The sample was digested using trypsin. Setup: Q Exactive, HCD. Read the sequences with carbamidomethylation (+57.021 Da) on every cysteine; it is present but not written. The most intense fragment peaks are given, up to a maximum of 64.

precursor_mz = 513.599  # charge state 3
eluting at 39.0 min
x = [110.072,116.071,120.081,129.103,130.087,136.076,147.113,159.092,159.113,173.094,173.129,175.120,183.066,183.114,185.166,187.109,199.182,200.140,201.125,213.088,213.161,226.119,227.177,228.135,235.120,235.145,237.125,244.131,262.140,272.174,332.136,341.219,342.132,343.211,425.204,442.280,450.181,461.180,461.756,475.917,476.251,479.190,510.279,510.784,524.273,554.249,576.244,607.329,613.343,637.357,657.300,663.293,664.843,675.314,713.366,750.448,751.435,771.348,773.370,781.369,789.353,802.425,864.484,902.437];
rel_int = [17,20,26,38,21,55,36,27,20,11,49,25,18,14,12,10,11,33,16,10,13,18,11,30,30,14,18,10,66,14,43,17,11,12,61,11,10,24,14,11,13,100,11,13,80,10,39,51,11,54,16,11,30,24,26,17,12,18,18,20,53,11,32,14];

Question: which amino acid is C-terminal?
Lysine, symbol K.

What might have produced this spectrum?
* HPDEPVNLIVYDK (0.99)

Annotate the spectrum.
147.113 → y1+
262.140 → y2+
425.204 → y3+
524.273 → y4+
637.357 → y5+
750.448 → y6+
864.484 → y7+
235.120 → b2+
479.190 → b4+
576.244 → b5+
675.314 → b6+
789.353 → b7+
902.437 → b8+
129.103 → y1-H2O+
130.087 → y1-NH3+
244.131 → y2-H2O+
332.136 → b3-H2O+
461.180 → b4-H2O+
657.300 → b6-H2O+
771.348 → b7-H2O+
185.166 → internal-IV-CO
199.182 → internal-LI-CO
200.140 → internal-NL-CO
213.088 → internal-PD
213.161 → internal-IV
227.177 → internal-LI
228.135 → internal-NL
341.219 → internal-NLI
342.132 → internal-PDE
110.072 → imm. H
136.076 → imm. Y

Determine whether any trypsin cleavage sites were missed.
Zero.

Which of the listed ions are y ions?
y1, y2, y3, y4, y5, y6 and y7.

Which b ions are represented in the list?
b2, b4, b5, b6, b7 and b8.